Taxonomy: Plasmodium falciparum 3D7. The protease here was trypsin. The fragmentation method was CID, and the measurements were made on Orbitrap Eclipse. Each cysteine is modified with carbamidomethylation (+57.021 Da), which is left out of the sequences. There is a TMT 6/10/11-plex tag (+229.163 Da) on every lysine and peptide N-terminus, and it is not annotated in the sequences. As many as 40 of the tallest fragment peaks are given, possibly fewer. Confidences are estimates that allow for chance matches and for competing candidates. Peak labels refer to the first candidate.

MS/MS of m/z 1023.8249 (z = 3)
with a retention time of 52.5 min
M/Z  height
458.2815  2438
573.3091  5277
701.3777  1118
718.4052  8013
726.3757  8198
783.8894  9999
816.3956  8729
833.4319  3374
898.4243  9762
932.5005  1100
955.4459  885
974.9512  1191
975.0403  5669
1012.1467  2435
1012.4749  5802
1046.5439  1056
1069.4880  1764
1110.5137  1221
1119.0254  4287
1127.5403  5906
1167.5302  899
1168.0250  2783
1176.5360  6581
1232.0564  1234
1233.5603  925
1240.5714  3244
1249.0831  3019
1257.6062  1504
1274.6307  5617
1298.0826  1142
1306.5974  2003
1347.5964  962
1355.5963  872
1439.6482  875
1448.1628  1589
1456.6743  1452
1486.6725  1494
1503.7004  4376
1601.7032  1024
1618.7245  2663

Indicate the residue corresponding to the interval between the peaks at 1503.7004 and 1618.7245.
Gap of 115.0241 observed, consistent with residue mass 115.0269 for aspartate (D).

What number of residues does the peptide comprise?
20 amino acid residues.

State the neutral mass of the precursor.
3068.453 Da, obtained as 3 × (m/z − 1.00728).

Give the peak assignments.
718.41 is y4, 833.43 is y5, 932.50 is y6, 1046.54 is y7, 1274.63 is y9, 1503.70 is y11, 1618.72 is y12, 1127.54 is y15^2, 1249.08 is y17^2, 1306.60 is y18^2, 458.28 is b2, 573.31 is b3, 816.40 is b5, 726.38 is b8^2, 783.89 is b9^2, 898.42 is b11^2, 955.45 is b12^2, 1012.47 is b13^2, 1069.49 is b14^2, 1119.03 is b15^2, 1176.54 is b16^2, 1233.56 is b17^2, 1347.60 is b19^2, 1257.61 is y9-17, 1486.67 is y11-17, 1601.70 is y12-17, 1240.57 is y17-17^2, 1298.08 is y18-17^2, 1355.60 is y19-17^2, 1110.51 is b15-17^2, 1167.53 is b16-18^2, 1168.03 is b16-17^2

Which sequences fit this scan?
LDDQDKYDDNDNNNVDNNNK
Probability: 0.99

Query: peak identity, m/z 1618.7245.
That peak, m/z 1618.7245, is y12: the last 12 residues (DNDNNNVDNNNK), charge 1+.

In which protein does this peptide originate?
Kinesin-13, putative (PF3D7_1245100, Q8I4Y0), residues 1057 to 1076.

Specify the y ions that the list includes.
y4, y5, y6, y7, y9, y11, y12, y15, y17 and y18.

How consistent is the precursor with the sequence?
Taking 1023.8249 as the calculated m/z, the error equals 0.0 ppm.